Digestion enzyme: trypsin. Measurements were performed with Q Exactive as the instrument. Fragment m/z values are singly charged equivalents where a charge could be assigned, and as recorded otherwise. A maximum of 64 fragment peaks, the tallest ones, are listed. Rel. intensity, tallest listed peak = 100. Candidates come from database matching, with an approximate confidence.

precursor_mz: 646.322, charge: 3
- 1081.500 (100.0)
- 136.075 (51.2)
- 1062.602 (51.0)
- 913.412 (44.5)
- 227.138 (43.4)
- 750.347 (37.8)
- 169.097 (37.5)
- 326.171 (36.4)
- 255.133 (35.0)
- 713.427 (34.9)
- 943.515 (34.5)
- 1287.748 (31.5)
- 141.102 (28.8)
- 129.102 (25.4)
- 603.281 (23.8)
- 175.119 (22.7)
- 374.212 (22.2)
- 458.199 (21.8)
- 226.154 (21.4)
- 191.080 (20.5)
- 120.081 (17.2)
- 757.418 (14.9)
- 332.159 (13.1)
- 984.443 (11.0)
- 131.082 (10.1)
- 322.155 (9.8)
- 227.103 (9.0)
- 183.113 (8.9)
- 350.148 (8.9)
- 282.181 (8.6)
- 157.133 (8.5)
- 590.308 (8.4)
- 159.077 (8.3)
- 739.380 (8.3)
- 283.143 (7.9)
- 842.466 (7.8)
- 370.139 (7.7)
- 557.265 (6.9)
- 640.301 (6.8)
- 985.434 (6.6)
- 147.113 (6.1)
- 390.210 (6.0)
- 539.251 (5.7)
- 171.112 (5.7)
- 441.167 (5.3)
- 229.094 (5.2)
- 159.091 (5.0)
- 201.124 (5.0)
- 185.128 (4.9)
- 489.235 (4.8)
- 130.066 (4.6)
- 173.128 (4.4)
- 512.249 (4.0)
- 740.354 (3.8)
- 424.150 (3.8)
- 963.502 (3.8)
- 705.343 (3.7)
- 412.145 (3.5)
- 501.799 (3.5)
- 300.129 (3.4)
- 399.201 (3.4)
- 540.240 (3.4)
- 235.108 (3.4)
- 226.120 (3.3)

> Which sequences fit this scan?
SANNAVVTVPAYFNDAQR
Certainty: 99%

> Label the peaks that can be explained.
1081.500 y9+, 136.075 imm. Y, 913.412 y7+, 750.347 y6+, 169.097 int(PA), 141.102 int(PA-CO), 603.281 y5+, 175.119 y1+, 374.212 y3+, 458.199 b5+, 120.081 imm. F, 332.159 int(PAY), 984.443 y8+, 131.082 a2+, 183.113 int(VT-H2O), 159.077 b2+, 739.380 b8-H2O+, 370.139 b4-NH3+, 557.265 b6+, 539.251 b6-H2O+, 171.112 int(AV), 441.167 b5-NH3+, 229.094 int(NN), 201.124 int(VT), 489.235 y4+, 173.128 int(VT-CO), 740.354 b8-NH3+, 300.129 int(ANN), 540.240 b6-NH3+, 235.108 int(AY)

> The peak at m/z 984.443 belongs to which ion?
The m/z 984.443 peak is y8+, meaning the last 8 residues (AYFNDAQR), charge 1+.